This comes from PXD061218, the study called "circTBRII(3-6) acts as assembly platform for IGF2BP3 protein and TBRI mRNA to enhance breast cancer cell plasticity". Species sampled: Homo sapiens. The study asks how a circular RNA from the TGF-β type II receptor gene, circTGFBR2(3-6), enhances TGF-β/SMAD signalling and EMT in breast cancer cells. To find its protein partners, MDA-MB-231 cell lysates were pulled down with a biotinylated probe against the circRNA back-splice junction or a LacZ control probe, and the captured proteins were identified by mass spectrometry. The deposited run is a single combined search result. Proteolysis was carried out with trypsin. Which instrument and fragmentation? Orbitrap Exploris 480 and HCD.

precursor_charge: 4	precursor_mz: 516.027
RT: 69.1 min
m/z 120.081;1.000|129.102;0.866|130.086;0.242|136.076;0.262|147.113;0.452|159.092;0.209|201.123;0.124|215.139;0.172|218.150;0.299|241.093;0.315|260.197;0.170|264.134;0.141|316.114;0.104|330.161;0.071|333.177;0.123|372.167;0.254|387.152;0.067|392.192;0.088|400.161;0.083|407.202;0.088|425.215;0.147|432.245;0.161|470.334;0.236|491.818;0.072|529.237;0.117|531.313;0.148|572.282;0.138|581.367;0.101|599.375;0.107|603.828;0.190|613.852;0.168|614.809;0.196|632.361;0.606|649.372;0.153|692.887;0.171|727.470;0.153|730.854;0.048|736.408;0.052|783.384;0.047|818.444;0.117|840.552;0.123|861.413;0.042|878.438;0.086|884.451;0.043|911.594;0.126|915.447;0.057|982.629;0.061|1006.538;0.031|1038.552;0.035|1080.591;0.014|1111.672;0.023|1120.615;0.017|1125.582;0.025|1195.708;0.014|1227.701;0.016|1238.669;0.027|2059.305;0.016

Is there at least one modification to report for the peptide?
The answer is no.

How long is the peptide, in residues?
Residues: 19.

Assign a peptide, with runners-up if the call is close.
EGKQFSSADEAALKEPIIK [99%]

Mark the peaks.
120.081 -> F immonium, 129.102 -> y1-H2O, 147.113 -> y1, 130.086 -> y1-NH3, 470.334 -> y4, 692.887 -> y13++, 260.197 -> y2, 613.852 -> y11++, 727.470 -> y6, 649.372 -> y12++, 425.215 -> b4-H2O, 572.282 -> b5-H2O, 911.594 -> y8, 840.552 -> y7, 599.375 -> y5, 316.114 -> internal ADE, 581.367 -> y5-H2O, 491.818 -> y9++, 330.161 -> b6-H2O++, 387.152 -> internal ADEA, 982.629 -> y9, 736.408 -> y14++, 1111.672 -> y10

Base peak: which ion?
The signal at m/z 120.081 corresponds to F immonium, namely the immonium ion of phenylalanine.

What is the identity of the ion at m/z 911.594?
m/z 911.594 is labelled y8, which refers to the last 8 residues (ALKEPIIK), charge 1+.

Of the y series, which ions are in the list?
y1, y2, y4, y5, y6, y7, y8, y9, y10, y11, y12, y13 and y14.